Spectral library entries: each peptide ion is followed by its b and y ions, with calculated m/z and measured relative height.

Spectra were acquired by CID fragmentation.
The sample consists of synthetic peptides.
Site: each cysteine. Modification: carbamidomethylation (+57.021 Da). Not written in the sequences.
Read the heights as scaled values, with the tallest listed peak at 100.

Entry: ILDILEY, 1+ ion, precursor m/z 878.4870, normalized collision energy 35
311.124/2 (y(2))
342.202/27 (b(3))
424.208/4 (y(3))
455.286/39 (b(4))
537.292/4 (y(4))
568.370/45 (b(5))
652.319/12 (y(5))
697.413/100 (b(6))
765.403/1 (y(6))

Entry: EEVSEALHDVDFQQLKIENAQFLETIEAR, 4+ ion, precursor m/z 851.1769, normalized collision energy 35
246.156/6 (y(2))
375.199/23 (y(3))
416.232/4 (y(7)++)
445.193/2 (b(4))
488.283/27 (y(4))
489.766/12 (y(8)++)
553.796/3 (y(9)++)
554.633/4 (y(14)+++)
555.259/2 (b(10)++)
574.235/2 (b(5))
589.330/69 (y(5))
592.328/2 (y(15)+++)
612.773/3 (b(11)++)
646.336/2 (y(11)++)
661.334/2 (b(17)+++)
677.701/4 (y(17)+++)
686.307/6 (b(12)++)
704.348/5 (b(18)+++)
710.857/1 (y(12)++)
718.373/100 (y(6))
726.723/2 (y(18)+++)
742.362/5 (b(19)+++)
750.336/9 (b(13)++)
758.357/3 (b(7))
765.066/3 (y(19)+++)
766.041/59 (b(20)+++)
767.399/10 (y(13)++)
798.088/8 (y(20)+++)
808.727/48 (b(21)+++)
814.365/29 (b(14)++)
831.457/59 (y(7))
836.431/5 (y(21)+++)
857.750/37 (b(22)+++)
870.907/19 (b(15)++)
882.117/3 (y(22)+++)
887.989/6 (y(15)++)
895.416/44 (b(8))
919.812/2 (y(23)+++)
934.955/13 (b(16)++)
938.459/44 (b(24)+++)
943.491/5 (y(24)+++)
952.018/11 (y(16)++)
972.142/33 (b(25)+++)
978.525/50 (y(8))
986.505/4 (y(25)+++)
991.497/17 (b(17)++)
1010.443/28 (b(9))
1016.047/10 (y(17)++)
1048.538/13 (y(27)+++)
1052.851/42 (b(27)+++)
1056.018/22 (b(18)++)
1076.530/16 (b(28)+++)
1089.581/4 (y(18)++)
1091.553/5 (y(28)+++)
1106.584/9 (y(9))
1109.511/4 (b(10))
1113.040/12 (b(19)++)
1147.095/4 (y(19)++)
1148.558/34 (b(20)++)
1177.621/2 (y(10))
1196.629/2 (y(20)++)
1212.588/96 (b(21)++)
1224.538/7 (b(11))
1286.122/51 (b(22)++)
1291.664/2 (y(11))
1342.664/9 (b(23)++)
1371.606/2 (b(12))
1407.185/5 (b(24)++)
1457.709/5 (b(25)++)
1499.665/2 (b(13))
1627.724/1 (b(14))
1740.807/1 (b(15))

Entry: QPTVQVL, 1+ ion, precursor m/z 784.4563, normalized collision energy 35
327.166/3 (b(3))
359.229/21 (y(3))
426.235/24 (b(4))
554.293/24 (b(5))
559.345/3 (y(5))
653.362/100 (b(6))
656.398/12 (y(6))

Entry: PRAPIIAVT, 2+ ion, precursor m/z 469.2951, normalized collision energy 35
219.134/3 (y(2))
325.198/2 (b(3))
360.232/36 (b(7)++)
403.255/2 (y(4))
409.766/100 (b(8)++)
535.335/1 (b(5))
648.419/5 (b(6))
719.456/28 (b(7))
818.525/13 (b(8))

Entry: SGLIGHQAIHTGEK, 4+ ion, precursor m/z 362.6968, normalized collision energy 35
145.061/8 (b(2))
147.113/2 (y(1))
258.145/13 (b(3))
283.158/1 (b(6)++)
286.145/2 (y(5)++)
333.177/2 (y(3))
338.854/2 (b(10)+++)
340.846/6 (y(9)+++)
342.687/2 (y(6)++)
371.229/2 (b(4))
378.206/1 (y(7)++)
391.544/24 (b(12)+++)
397.547/98 (y(11)+++)
428.250/2 (b(5))
434.225/7 (y(4))
435.242/100 (y(12)+++)
442.235/4 (y(8)++)
454.249/51 (y(13)+++)
510.765/2 (y(9)++)
539.275/10 (y(10)++)
595.817/5 (y(11)++)

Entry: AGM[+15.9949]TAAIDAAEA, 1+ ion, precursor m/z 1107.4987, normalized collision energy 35
519.223/5 (b(6))
589.283/1 (y(6))
632.307/14 (b(7))
660.320/3 (y(7))
747.334/12 (b(8))
818.371/25 (b(9))
889.408/60 (b(10))
1018.451/100 (b(11))

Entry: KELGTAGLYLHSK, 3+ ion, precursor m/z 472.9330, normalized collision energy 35
186.118/2 (b(3)++)
234.145/6 (y(2))
242.648/2 (y(4)++)
258.145/3 (b(2))
300.671/1 (b(6)++)
324.179/20 (y(5)++)
329.182/2 (b(7)++)
371.204/16 (y(3))
380.721/9 (y(6)++)
385.724/3 (b(8)++)
409.232/22 (y(7)++)
428.250/2 (b(4))
444.751/10 (y(8)++)
467.256/100 (b(9)++)
484.288/22 (y(4))
495.274/4 (y(9)++)
523.798/7 (b(10)++)
529.298/5 (b(5))
580.327/16 (y(11)++)
592.327/16 (b(11)++)
600.335/6 (b(6))
635.843/24 (b(12)++)
644.848/43 (y(12)++)
647.351/48 (y(5))
657.357/28 (b(7))
760.435/4 (y(6))
770.441/17 (b(8))
817.457/7 (y(7))
888.494/1 (y(8))
933.504/3 (b(9))
1046.563/2 (y(10))

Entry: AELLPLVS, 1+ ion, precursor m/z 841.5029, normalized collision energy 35
415.255/46 (y(4))
427.255/4 (b(4))
524.308/1 (b(5))
528.339/3 (y(5))
637.392/12 (b(6))
641.423/2 (y(6))
736.460/100 (b(7))

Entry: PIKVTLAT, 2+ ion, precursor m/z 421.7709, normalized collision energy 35
120.066/3 (y(1))
191.103/16 (y(2))
211.144/21 (b(2))
304.187/4 (y(3))
326.723/8 (b(6)++)
339.239/59 (b(3))
362.242/100 (b(7)++)
373.245/3 (y(7)++)
405.234/4 (y(4))
438.307/8 (b(4))
504.303/4 (y(5))
539.355/11 (b(5))
632.398/74 (y(6))
652.439/37 (b(6))
723.476/70 (b(7))
745.482/12 (y(7))

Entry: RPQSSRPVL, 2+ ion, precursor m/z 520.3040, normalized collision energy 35
254.161/13 (b(2))
328.223/23 (y(3))
356.696/100 (b(6)++)
382.220/10 (b(3))
405.222/7 (b(7)++)
442.253/40 (y(8)++)
454.757/63 (b(8)++)
469.252/7 (b(4))
484.324/7 (y(4))
556.284/17 (b(5))
571.356/7 (y(5))
658.388/13 (y(6))
712.385/30 (b(6))
786.447/10 (y(7))
883.500/70 (y(8))

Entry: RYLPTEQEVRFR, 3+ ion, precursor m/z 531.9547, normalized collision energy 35
175.119/16 (y(1))
217.132/2 (b(3)++)
239.648/6 (y(3)++)
265.658/2 (b(4)++)
289.182/100 (y(4)++)
316.182/1 (b(5)++)
320.172/6 (b(2))
322.187/22 (y(2))
353.703/4 (y(5)++)
380.703/2 (b(6)++)
417.733/85 (y(6)++)
433.256/50 (b(3))
444.732/4 (b(7)++)
478.288/6 (y(3))
482.254/9 (y(7)++)
509.254/12 (b(8)++)
577.357/9 (y(4))
581.304/33 (y(9)++)
631.356/21 (b(5))
636.838/45 (b(10)++)
637.846/37 (y(10)++)
706.399/5 (y(5))
710.373/11 (b(11)++)
719.378/63 (y(11)++)
760.399/57 (b(6))
834.458/4 (y(6))
888.457/7 (b(7))
1017.500/22 (b(8))
1116.568/1 (b(9))
1161.601/1 (y(9))

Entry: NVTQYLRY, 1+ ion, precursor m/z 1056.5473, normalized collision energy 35
315.166/1 (b(3))
338.182/4 (y(2))
443.225/9 (b(4))
451.266/7 (y(3))
606.288/32 (b(5))
614.330/10 (y(4))
719.372/18 (b(6))
742.388/12 (y(5))
843.436/9 (y(6))
875.473/100 (b(7))
942.504/8 (y(7))

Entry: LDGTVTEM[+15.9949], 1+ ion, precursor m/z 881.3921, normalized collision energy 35
295.096/7 (y(2))
387.187/3 (b(4))
396.144/100 (y(3))
486.256/22 (b(5))
495.212/25 (y(4))
587.304/19 (b(6))
596.260/7 (y(5))
653.281/39 (y(6))
716.346/84 (b(7))
768.308/7 (y(7))

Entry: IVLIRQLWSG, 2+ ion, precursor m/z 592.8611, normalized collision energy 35
213.160/9 (b(2))
298.218/2 (b(5)++)
326.244/11 (b(3))
349.151/40 (y(3))
418.789/5 (b(7)++)
430.243/4 (y(7)++)
439.328/9 (b(4))
462.235/15 (y(4))
486.785/29 (y(8)++)
511.829/98 (b(8)++)
536.319/62 (y(9)++)
555.345/93 (b(9)++)
723.488/7 (b(6))
746.394/22 (y(6))
836.572/100 (b(7))
859.478/18 (y(7))
972.562/49 (y(8))
1022.651/51 (b(8))
1071.631/24 (y(9))